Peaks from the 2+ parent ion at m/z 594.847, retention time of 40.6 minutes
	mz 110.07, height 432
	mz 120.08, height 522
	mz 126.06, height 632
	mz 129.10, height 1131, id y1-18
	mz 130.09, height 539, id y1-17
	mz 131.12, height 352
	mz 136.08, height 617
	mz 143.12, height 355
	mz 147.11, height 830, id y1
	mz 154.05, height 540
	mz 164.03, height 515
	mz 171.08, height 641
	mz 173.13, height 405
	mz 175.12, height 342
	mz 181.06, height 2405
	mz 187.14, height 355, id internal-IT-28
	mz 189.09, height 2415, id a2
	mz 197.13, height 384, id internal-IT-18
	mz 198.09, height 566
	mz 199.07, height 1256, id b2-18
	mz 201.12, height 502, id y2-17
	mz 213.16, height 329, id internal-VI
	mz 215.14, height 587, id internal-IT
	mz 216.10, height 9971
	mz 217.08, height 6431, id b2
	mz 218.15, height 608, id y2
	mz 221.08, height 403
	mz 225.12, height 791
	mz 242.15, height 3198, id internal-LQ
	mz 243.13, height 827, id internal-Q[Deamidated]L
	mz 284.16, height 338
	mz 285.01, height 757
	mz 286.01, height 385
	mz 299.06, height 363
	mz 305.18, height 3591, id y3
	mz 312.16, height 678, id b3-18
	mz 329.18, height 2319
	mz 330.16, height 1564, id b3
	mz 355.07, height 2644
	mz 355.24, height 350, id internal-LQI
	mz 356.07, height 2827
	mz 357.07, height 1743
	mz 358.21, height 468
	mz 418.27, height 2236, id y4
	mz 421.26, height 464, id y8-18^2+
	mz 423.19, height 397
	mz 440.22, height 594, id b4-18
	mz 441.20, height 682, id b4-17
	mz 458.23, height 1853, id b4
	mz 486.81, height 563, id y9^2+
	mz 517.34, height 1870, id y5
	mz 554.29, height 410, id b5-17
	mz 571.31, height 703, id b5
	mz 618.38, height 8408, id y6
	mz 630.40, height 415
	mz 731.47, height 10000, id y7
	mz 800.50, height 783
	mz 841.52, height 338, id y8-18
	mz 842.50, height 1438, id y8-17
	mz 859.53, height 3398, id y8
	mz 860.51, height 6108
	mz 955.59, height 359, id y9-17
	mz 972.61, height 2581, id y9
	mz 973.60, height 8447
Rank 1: SQ[Deamidated]LQITVISAK, probable; or SQLQ[Deamidated]ITVISAK, outside chance
Theoretical neutral mass: 1187.6762 Da; Matched intensity: 56%; Bonds covered: 9 of 10; Taxon: Homo sapiens; Observed mass: 1187.679 Da; Residues the ladder does not order: S1-Q2

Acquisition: This sample is of Homo sapiens origin. Proteins were subjected to digestion with trypsin. Ion dissociation was performed by HCD.